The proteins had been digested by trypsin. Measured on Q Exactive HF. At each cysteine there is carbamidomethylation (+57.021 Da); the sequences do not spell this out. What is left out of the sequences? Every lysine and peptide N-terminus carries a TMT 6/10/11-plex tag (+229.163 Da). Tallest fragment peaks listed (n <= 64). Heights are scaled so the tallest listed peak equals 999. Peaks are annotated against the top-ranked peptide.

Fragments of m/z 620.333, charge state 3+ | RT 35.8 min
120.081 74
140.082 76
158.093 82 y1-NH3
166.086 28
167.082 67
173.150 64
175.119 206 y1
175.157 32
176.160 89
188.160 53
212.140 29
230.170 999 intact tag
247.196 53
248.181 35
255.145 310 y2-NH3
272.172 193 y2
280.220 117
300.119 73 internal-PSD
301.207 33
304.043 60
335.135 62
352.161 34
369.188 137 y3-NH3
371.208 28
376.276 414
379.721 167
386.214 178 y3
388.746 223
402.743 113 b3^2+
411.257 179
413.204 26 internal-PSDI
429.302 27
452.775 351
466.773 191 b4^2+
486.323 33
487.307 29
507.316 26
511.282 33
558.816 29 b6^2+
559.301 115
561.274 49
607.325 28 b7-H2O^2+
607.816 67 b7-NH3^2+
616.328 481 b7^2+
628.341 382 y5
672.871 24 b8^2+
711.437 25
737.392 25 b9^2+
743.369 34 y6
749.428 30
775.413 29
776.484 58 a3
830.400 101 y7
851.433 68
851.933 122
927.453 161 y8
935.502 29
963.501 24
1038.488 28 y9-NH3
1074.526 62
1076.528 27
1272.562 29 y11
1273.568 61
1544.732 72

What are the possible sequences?
KGCQPSDIENPR
Confidence: 99%
Alternative assignments: none close